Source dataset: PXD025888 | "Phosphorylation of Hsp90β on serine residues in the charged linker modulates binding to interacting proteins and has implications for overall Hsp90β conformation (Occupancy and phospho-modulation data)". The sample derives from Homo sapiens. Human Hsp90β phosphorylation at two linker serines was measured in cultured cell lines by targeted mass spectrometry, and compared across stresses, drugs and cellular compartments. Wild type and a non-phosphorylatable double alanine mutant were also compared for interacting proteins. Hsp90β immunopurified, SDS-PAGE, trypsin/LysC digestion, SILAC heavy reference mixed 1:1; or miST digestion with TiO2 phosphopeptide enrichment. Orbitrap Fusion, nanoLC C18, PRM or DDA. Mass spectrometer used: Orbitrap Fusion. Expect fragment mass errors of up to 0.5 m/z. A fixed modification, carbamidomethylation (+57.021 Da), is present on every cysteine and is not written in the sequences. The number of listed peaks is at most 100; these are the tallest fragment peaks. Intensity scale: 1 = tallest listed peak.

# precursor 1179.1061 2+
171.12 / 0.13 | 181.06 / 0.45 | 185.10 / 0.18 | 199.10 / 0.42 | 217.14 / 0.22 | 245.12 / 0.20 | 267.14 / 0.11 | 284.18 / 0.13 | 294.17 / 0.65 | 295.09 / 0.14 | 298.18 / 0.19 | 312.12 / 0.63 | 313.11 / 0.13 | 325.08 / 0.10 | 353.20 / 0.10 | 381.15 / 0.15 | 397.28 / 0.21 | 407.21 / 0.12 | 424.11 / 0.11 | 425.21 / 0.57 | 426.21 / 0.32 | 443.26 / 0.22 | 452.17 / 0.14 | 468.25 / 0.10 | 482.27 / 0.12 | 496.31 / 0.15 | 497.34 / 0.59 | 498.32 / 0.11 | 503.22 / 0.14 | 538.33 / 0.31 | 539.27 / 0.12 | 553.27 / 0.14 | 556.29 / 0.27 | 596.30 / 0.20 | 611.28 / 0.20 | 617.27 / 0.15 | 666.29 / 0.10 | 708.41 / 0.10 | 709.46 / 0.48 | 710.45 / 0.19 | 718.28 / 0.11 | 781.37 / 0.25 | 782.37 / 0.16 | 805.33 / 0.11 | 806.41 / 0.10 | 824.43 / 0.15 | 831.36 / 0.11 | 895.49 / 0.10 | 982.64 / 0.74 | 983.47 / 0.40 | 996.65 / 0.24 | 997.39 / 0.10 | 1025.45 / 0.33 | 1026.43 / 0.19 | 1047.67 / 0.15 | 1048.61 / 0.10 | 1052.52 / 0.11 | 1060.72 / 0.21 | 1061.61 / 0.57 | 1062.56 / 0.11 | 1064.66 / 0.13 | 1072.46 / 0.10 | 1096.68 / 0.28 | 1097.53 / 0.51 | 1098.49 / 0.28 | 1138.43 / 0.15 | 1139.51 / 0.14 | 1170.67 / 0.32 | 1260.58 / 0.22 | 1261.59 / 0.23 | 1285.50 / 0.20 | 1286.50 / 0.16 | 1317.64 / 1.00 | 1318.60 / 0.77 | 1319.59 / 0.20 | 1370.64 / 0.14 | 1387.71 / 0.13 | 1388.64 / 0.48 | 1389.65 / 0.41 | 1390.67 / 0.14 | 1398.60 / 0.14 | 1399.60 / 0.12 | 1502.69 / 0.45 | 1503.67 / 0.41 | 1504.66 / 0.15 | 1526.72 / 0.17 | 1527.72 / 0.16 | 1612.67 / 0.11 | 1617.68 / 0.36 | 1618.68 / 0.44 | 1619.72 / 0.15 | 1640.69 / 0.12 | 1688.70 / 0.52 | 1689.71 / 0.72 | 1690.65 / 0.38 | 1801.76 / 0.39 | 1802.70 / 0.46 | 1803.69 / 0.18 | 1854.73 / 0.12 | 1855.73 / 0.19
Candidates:
  MLPTIIADNAGYDSADLVAQLR[Label:13C(6)15N(4)] (0.99)
Explained intensity: 47% | Species: Homo sapiens
Matched peaks: {"y12": 1317.64, "y12 13C": 1318.60, "y9": 982.64, "y4": 497.34, "b4-H2O": 425.21, "y16": 1688.70, "y10 or b11": 1097.53, "y6": 709.46, "y13": 1388.64, "y17 13C": 1802.70, "y14": 1502.69, "y15 13C": 1618.68, "y14 13C": 1503.67, "y13 13C": 1389.65, "y9 13C": 983.47, "y17": 1801.76, "y15": 1617.68, "b5-H2O": 538.33, "b5": 556.29, "a2": 217.14, "y11 or b12": 1260.58, "b4": 443.26, "y5": 596.30, "b2": 245.12, "y6 13C": 710.45, "y2": 298.18, "y1": 185.10, "y7": 824.43, "y13-H2O": 1370.64, "b5-H2O 13C": 539.27, "y4 13C": 498.32, "y8": 895.49}